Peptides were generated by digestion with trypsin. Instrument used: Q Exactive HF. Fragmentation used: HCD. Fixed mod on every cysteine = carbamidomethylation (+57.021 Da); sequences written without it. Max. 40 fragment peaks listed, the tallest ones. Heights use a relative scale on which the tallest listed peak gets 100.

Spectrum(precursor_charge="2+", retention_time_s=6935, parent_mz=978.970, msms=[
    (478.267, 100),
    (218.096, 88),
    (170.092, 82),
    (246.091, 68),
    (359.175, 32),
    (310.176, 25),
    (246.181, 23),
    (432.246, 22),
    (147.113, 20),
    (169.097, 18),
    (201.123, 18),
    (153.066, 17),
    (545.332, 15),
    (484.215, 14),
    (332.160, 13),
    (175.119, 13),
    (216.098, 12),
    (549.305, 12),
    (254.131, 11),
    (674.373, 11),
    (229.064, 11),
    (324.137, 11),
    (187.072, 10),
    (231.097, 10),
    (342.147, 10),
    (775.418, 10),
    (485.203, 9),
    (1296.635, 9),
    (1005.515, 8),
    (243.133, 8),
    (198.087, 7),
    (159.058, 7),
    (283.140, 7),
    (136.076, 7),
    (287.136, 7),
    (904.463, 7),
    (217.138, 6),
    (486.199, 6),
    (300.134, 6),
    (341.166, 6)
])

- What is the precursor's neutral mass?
  1955.925 Da, i.e. (m/z − 1.00728) × 2.

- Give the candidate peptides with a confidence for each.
  NMLSSQGSFTETELGEVK
Conf.: 0.99
Other candidates: nothing close

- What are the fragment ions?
  147.113 [y1]; 187.072 [internal GE]; 198.087 [internal SQ-H2O]; 201.123 [internal LS]; 216.098 [internal SQ]; 218.096 [a2]; 229.064 [b2-NH3]; 231.097 [internal TE]; 243.133 [internal EL]; 246.091 [b2]; 246.181 [y2]; 341.166 [b3-H2O]; 342.147 [b3-NH3]; 359.175 [b3]; 432.246 [y4]; 545.332 [y5]; 674.373 [y6]; 775.418 [y7]; 904.463 [y8]; 1005.515 [y9]; 1296.635 [y12]

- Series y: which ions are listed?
  y1, y2, y4, y5, y6, y7, y8, y9 and y12.